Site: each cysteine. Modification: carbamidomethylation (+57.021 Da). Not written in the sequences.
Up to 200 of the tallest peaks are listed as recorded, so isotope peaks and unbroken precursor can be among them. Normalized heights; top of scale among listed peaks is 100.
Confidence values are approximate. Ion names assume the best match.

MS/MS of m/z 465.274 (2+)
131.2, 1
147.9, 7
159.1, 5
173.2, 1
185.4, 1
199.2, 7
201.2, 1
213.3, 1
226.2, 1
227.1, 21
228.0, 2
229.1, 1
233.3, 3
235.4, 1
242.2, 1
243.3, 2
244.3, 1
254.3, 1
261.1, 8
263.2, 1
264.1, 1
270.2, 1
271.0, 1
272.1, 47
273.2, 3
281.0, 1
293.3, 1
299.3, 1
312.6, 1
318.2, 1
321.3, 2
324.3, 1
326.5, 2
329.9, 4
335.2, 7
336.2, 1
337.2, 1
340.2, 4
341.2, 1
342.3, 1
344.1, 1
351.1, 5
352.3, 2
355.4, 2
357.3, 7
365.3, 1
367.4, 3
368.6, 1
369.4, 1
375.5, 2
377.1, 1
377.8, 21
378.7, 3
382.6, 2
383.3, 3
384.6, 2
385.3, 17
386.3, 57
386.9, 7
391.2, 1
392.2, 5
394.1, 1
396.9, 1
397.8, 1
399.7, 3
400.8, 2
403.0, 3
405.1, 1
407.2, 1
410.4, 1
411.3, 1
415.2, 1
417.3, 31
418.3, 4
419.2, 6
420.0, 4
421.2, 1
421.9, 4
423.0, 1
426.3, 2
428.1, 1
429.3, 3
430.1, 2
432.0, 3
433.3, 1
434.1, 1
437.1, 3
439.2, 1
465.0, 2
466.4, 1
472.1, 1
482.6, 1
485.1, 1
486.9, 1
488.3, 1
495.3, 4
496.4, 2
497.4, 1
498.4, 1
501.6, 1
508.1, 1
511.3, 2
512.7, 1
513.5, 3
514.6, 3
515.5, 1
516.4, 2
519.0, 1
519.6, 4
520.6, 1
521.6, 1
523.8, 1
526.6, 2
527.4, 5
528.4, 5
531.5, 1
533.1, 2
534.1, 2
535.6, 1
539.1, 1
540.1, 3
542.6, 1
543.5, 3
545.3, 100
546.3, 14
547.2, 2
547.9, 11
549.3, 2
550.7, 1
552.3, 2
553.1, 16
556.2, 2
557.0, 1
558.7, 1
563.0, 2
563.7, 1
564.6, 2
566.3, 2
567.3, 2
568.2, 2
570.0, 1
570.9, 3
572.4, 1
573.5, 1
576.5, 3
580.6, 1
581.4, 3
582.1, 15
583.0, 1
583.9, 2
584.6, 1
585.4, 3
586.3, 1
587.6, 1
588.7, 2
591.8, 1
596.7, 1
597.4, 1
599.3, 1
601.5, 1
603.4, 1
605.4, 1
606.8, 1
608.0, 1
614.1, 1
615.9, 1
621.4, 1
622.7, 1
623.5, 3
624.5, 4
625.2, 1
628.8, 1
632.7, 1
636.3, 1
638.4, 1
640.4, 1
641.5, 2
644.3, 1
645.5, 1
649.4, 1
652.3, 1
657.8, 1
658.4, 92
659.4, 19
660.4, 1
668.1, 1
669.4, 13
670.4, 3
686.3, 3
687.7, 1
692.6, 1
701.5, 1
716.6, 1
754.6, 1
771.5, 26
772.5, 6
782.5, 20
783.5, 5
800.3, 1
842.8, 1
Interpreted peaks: [(159.1, "b2+"), (261.1, "y2+"), (272.1, "b3+"), (357.3, "a4+"), (385.3, "b4+"), (386.3, "y6++"), (417.3, "y3+"), (418.3, "y3+ iso1"), (495.3, "b5-H2O+"), (513.5, "b5+"), (527.4, "y4-H2O+"), (545.3, "y4+"), (546.3, "y4+ iso1"), (658.4, "y5+"), (659.4, "y5+ iso1"), (669.4, "b6+"), (670.4, "b6+ iso1"), (771.5, "y6+"), (772.5, "y6+ iso1"), (782.5, "b7+"), (783.5, "b7+ iso1")]
Candidates, best first:
1) SAILQRLE 99%
Modifications: none
Bond coverage: 6 of 7
Taxon: Schizosaccharomyces pombe
Neutral mass: 928.533 Da
Order not fixed by the main ion series: S1-A2

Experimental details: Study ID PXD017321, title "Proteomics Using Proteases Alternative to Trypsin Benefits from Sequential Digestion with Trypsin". The sample derives from Schizosaccharomyces pombe OY26. Sample details: strain: oy26; material: whole cell lysate; extract: in-gel digest with GluC. Protease used: Glu-C. The fragmentation method was CID, and the measurements were made on LTQ Orbitrap Elite. Fragments were measured at unit resolution, so match them within 0.5 m/z.